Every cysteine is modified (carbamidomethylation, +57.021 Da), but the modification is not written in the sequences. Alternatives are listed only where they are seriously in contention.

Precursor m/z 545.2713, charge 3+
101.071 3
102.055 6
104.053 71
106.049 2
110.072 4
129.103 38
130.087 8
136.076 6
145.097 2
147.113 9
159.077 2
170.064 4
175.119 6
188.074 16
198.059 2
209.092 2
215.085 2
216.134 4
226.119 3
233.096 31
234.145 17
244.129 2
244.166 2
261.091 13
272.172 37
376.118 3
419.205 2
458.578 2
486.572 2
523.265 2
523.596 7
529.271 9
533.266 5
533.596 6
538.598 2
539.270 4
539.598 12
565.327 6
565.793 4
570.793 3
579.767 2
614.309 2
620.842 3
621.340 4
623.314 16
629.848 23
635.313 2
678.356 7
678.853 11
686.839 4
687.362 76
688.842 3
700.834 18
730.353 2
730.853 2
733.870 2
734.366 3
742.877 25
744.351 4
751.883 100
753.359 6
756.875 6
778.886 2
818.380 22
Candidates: {"MEDENNRLRLESK": 0.99}
Molecular formula: C65H112N22O25S | Calculated mass: 1632.7890 Da | Bond coverage: 7 of 12 | Neutral mass: 1632.792 Da
Explained peaks:
101.071 3 unknown
102.055 6 E immonium
104.053 71 M immonium
106.049 2 unknown
110.072 4 unknown
129.103 38 y1-H2O
130.087 8 y1-NH3
136.076 6 unknown
145.097 2 unknown
147.113 9 y1
159.077 2 unknown
170.064 4 unknown
175.119 6 unknown
188.074 16 unknown
198.059 2 unknown
209.092 2 unknown
215.085 2 unknown
216.134 4 y2-H2O
226.119 3 unknown
233.096 31 a2
234.145 17 y2
244.129 2 unknown
244.166 2 unknown
261.091 13 b2
272.172 37 unknown
376.118 3 b3
419.205 2 unknown
458.578 2 y11 3+
486.572 2 unknown
523.265 2 unknown
523.596 7 unknown
529.271 9 unknown
533.266 5 unknown
533.596 6 unknown
538.598 2 unknown
539.270 4 parent-H2O 3+
539.598 12 parent-NH3 3+
565.327 6 y9 2+
565.793 4 unknown
570.793 3 unknown
579.767 2 b9 2+
614.309 2 unknown
620.842 3 y10-H2O 2+
621.340 4 y10-NH3 2+
623.314 16 unknown
629.848 23 y10 2+
635.313 2 unknown
678.356 7 y11-H2O 2+
678.853 11 y11-NH3 2+
686.839 4 unknown
687.362 76 y11 2+
688.842 3 unknown
700.834 18 b11 2+
730.353 2 unknown
730.853 2 unknown
733.870 2 unknown
734.366 3 unknown
742.877 25 y12-H2O 2+
744.351 4 b12 2+
751.883 100 y12 2+
753.359 6 unknown
756.875 6 unknown
778.886 2 unknown
818.380 22 unknown

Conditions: The sample is from Homo sapiens. Sample details: strain: K562; material: cytoplasmic fraction; extract: total protein; method: nanoLC-MS/MS Q Exactive Plus, data-dependent. Protein digestion was performed with trypsin. Dissociation method: HCD.